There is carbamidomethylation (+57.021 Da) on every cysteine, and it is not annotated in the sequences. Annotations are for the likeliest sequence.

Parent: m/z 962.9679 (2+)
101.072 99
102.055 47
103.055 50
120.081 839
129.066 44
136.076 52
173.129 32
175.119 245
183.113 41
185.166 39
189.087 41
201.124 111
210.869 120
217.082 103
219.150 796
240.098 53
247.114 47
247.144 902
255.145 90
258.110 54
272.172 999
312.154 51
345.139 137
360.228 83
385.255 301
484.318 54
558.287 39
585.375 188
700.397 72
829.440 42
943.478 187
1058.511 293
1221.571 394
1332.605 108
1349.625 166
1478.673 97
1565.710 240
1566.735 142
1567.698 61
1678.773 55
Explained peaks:
101.072,Q immonium
102.055,E immonium
120.081,F immonium
136.076,Y immonium
173.129,int. IS-CO
175.119,y(1)
183.113,int. IS-H2O
189.087,int. SE-CO
201.124,int. IS
217.082,int. SE
219.150,a(2)
240.098,int. EQ-H2O
247.144,b(2)
255.145,y(2)-NH3
258.110,int. EQ
272.172,y(2)
345.139,int. SEQ
360.228,b(3)
385.255,y(3)
484.318,y(4)
558.287,b(5)-H2O
585.375,y(5)
700.397,y(6)
829.440,y(7)
943.478,y(8)
1058.511,y(9)
1221.571,y(10)
1332.605,y(11)-NH3
1349.625,y(11)
1478.673,y(12)
1565.710,y(13)
1678.773,y(14)
Best candidate: FVISEQYDNEDTVIPR
Estimated confidence: 99%
Other contenders: n/a
Share of listed intensity explained: 93%
Bonds covered: 14 of 15
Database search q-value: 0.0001
Protein's organism: Cupriavidus necator
Observed mass: 1923.921 Da
Residues whose order the peaks leave open: F1-V2

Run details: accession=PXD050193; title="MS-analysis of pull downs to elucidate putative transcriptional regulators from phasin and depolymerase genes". Origin (species): Cupriavidus necator H16. Biotinylated promoter DNA on streptavidin magnetic beads pulled down proteins from French-press lysates. Eluates were separated by SDS-PAGE, then in-gel reduced, alkylated and trypsin-digested, and desalted on C18 StageTips. Analysis used a 50 cm C18 nanoLC column on a Q Exactive HF, DDA top10 HCD. Conditions of this sample: strain: Re2058/pCB113 (derived from H16); material: promoter pull-down eluate from crude protein extract; medium: mineral salts medium with canola oil and urea; treatment: promoter DNA pull-down. The enzyme used for digestion was trypsin. Spectrometer: Q Exactive HF. The software merged each recognised isotope cluster into one peak at charge 1.